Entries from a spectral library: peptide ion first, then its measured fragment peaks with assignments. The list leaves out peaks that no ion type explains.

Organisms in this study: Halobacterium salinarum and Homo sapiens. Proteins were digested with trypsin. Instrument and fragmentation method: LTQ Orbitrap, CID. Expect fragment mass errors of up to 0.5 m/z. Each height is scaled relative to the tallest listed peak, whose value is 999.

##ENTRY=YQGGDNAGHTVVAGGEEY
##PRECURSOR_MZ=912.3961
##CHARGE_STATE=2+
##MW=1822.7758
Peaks
293.1: 56 = y2-H2O | 521.0: 35 = b5 | 536.0: 39 = y5-H2O | 554.1: 115 = y5 | 625.1: 336 = y6 |
724.2: 219 = y7 | 748.2: 80 = b16-H2O 2+ | 757.2: 153 = b16 2+ | 812.7: 180 = b17-H2O 2+ | 821.8: 540 = b17 2+ or y17-H2O 2+ |
900.4: 79 = b9 | 901.3: 29 = b9 isotope | 903.4: 33 = parent-H2O 2+ | 1001.3: 74 = b10 | 1082.3: 62 = b11-H2O |
1100.4: 437 = b11 | 1101.4: 36 = b11 isotope | 1118.4: 86 = y11 | 1119.3: 29 = y11 isotope | 1181.5: 46 = b12-H2O |
1182.5: 60 = b12-NH3 | 1199.4: 999 = b12 | 1200.5: 106 = b12 isotope | 1253.4: 53 = b13-NH3 | 1270.4: 601 = b13 |
1303.4: 88 = y13 | 1327.5: 120 = b14 | 1384.4: 97 = b15 | 1513.6: 68 = b16 | 1532.4: 213 = y16
$$$$
P(correct): 99%

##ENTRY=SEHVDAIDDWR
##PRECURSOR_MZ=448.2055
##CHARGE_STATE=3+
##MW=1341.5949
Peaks
296.1: 127 = y4 2+ | 352.8: 81 = y5 2+ | 361.1: 155 = y2 | 367.6: 90 = b7-H2O 2+ | 376.6: 408 = b7 2+ |
434.1: 123 = b8 2+ | 476.2: 196 = y3 | 477.2: 37 = y3 isotope | 491.9: 57 = b9 2+ | 568.2: 22 = b5 |
573.3: 36 = y4-H2O | 591.2: 999 = y4 | 592.3: 333 = y4 isotope | 639.2: 253 = b6 | 640.1: 101 = b6 isotope |
752.3: 98 = b7 | 753.3: 30 = b7 isotope
$$$$
P(correct): 99%

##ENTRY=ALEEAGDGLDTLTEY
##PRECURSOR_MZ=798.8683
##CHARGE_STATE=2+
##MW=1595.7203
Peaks
293.0: 72 = y2-H2O | 310.9: 74 = y2 | 314.0: 46 = b3 | 412.0: 211 = y3 | 443.1: 171 = b4 |
496.1: 28 = b5-H2O | 514.1: 274 = b5 | 525.1: 62 = y4 | 571.1: 108 = b6 | 626.1: 173 = y5 |
686.2: 254 = b7 | 723.2: 88 = y6-H2O | 724.2: 33 = y6-H2O isotope | 741.2: 523 = y6 | 743.2: 35 = b8 |
789.8: 66 = parent-H2O 2+ | 838.2: 104 = b9-H2O | 854.4: 24 = y7 | 856.2: 743 = b9 | 893.3: 40 = y8-H2O |
911.2: 207 = y8 | 971.2: 269 = b10 | 1008.1: 23 = y9-H2O | 1026.3: 116 = y9 | 1065.3: 84 = y10-H2O |
1072.2: 166 = b11 | 1083.2: 608 = y10 | 1084.4: 37 = y10 isotope | 1136.4: 70 = y11-H2O | 1154.3: 526 = y11 |
1155.4: 30 = y11 isotope | 1167.3: 161 = b12-H2O | 1185.3: 999 = b12 | 1265.3: 30 = y12-H2O | 1268.3: 118 = b13-H2O |
1283.4: 291 = y12 | 1286.4: 478 = b13 | 1397.3: 107 = b14-H2O | 1415.4: 908 = b14
$$$$
P(correct): 99%